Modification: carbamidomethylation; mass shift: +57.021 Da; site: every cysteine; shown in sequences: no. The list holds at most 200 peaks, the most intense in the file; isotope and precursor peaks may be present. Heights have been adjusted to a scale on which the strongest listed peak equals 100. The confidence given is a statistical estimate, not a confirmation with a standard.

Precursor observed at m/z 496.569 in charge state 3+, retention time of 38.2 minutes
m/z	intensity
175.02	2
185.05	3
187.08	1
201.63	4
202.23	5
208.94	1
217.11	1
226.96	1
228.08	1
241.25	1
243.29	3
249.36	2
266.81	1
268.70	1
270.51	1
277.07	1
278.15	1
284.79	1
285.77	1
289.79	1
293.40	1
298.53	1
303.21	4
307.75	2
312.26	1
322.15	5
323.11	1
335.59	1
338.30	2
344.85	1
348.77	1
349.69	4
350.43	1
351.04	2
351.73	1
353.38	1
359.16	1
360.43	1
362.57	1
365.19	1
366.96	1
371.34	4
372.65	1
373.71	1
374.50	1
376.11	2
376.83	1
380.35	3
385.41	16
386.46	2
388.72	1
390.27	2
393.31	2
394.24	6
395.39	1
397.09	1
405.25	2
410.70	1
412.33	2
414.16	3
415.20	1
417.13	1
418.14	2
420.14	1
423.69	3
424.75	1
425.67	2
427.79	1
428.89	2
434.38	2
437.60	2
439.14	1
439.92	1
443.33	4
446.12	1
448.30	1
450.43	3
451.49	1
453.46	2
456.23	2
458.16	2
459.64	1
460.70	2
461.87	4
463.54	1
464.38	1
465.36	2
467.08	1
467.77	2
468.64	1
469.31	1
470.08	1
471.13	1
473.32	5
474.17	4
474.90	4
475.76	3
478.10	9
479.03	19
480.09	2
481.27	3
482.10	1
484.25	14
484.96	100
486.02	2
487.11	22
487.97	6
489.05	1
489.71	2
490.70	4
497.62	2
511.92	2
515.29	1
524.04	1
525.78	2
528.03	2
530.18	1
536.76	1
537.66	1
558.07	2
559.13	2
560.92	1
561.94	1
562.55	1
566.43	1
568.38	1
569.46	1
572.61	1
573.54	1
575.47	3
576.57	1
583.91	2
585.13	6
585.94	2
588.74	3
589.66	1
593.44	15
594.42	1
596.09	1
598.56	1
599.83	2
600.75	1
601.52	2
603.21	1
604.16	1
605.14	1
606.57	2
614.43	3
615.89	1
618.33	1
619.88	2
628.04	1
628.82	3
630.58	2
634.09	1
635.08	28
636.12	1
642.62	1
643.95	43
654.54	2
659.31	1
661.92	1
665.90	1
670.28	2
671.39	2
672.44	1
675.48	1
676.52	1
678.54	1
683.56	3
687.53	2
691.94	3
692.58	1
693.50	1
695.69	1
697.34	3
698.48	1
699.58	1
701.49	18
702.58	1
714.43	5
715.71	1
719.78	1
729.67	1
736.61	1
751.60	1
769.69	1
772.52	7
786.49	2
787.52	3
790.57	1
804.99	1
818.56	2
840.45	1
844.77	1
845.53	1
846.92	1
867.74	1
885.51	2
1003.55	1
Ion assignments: 322.15: y2, 484.96: y3, 614.43: y4, 701.49: y5, 772.52: y6, 443.33: y7++, 593.44: y9++, 643.95: y10++, 202.23: b2, 303.21: b3, 787.52: b7, 635.08: y10-H2O++, 385.41: b7-H2O++, 486.02: y3 isotope, 702.58: y5 isotope
Ranking:
1. SNTYHIASEYFR (99%)
Modified residues: none
Formula: C67H94N18O21
Monoisotopic mass: 1486.6841 Da
Cleavages seen: 8 of 11
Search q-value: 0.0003
Neutral mass: 1486.685 Da
Residues the ladder does not order: S1-N2, Y4-H5, F11-R12

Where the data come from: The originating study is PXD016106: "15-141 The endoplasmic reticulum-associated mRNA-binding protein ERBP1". The sample material stems from Trypanosoma brucei. Tandem affinity purification of TAP-ERBP1 (IgG sepharose, TEV cleavage, calmodulin column, EGTA elution) from bloodstream-form T. brucei; co-purifying proteins analysed by LC-MS on an LTQ Orbitrap; label-free quantification. Experimental condition: material: bloodstream-form cells, affinity-purified protein complexes; extract: tandem affinity purification eluate. enzyme=trypsin. The measurements used LTQ Orbitrap as the mass spectrometer and CID for fragmentation. MS2 resolution: low (0.5 m/z tolerance).